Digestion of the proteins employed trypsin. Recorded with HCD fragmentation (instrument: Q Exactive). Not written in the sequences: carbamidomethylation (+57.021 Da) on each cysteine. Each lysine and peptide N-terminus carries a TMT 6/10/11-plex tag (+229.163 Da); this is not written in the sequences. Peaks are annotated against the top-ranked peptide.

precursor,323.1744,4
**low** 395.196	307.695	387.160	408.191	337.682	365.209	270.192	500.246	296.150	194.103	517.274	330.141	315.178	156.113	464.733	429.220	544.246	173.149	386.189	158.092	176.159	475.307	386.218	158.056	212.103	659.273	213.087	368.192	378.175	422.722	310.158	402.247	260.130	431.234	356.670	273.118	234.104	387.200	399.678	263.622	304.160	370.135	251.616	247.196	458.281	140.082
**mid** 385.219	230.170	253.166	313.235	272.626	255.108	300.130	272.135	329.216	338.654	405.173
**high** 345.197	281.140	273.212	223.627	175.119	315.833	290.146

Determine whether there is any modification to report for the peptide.
Modifications to report: none.

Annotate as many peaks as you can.
y1 +R at 175.12, y2 +D at 290.15, y3^2 +R at 223.63, y4^2 +D at 281.14, y5^2 +D at 338.65, y7^3 +LR at 315.83, b1 +D at 345.20, b2 +L at 458.28, b3^2 +R at 307.70, b4^2 +D at 365.21, b5^2 +D at 422.72, y1-17 at 158.09, y2-18 at 272.14, y2-17 at 273.12, y3-17 at 429.22, y4-17 at 544.25, y4-17^2 at 272.63, y5-17 at 659.27, y5-17^2 at 330.14, y6-17^2 at 408.19, y7-17^2 at 464.73, internal LR at 270.19, internal LRD at 385.22, internal RDD at 387.16, internal LRDD at 500.25, whole tag at 230.17

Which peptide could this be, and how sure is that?
1) DLRDDRDR (prob. 0.99)